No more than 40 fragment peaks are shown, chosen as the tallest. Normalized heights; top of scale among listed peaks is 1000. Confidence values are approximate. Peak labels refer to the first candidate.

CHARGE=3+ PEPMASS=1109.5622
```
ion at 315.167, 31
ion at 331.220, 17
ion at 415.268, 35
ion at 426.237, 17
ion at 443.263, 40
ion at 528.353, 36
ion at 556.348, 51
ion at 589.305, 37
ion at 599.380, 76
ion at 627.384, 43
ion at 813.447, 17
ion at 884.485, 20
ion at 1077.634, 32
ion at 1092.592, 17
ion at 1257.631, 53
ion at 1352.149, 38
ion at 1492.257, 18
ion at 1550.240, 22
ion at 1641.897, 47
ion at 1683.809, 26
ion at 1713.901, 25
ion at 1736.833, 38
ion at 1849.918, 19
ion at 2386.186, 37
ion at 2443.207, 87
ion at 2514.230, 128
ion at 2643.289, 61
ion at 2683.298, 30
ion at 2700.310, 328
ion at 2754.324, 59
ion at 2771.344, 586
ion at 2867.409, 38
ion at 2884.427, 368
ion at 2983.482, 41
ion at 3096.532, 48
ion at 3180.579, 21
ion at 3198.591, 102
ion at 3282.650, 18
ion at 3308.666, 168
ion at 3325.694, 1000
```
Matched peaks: {"315.167": "internal-TNV", "331.220": "y2", "415.268": "a4", "426.237": "b4-17", "443.263": "b4", "528.353": "a5", "556.348": "b5", "589.305": "y4", "627.384": "b6", "813.447": "b8", "884.485": "b9", "1257.631": "y23(2+)", "1492.257": "y28(2+)", "1736.833": "y15", "1849.918": "y16", "2386.186": "y21", "2443.207": "y22", "2514.230": "y23", "2643.289": "y24", "2683.298": "y25-17", "2700.310": "y25", "2754.324": "y26-17", "2771.344": "y26", "2867.409": "b28", "2884.427": "y27", "2983.482": "y28", "3180.579": "y30-18", "3198.591": "y30"}
First choice: KTNVIAGEAGGITQHIGAYQVATEVNDEERR
Probability correct: 0.90
Modifications: none | Calculated monoisotopic mass: 3325.6651 Da | Precursor mass error: -0.1 ppm | Matched intensity: 61% | Backbone bonds with an ion: 14 of 30 | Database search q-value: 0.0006 | From protein: Translation initiation factor IF-2 (infB, A0ABY3YYQ4) | Organism: Streptomyces rimosus | Observed mass: 3325.665 Da | Residues the ladder does not order: T2-N3, G11-H15, G17-D27

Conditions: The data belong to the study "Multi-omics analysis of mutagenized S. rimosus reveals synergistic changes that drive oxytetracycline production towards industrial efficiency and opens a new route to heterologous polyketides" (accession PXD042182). Source species: Streptomyces rimosus subsp. rimosus. Sample conditions: material: cells. The proteins underwent trypsin digestion. Spectrometer: Q Exactive HF. Fragment peaks have been charge-reduced to 1+ wherever their charge could be determined.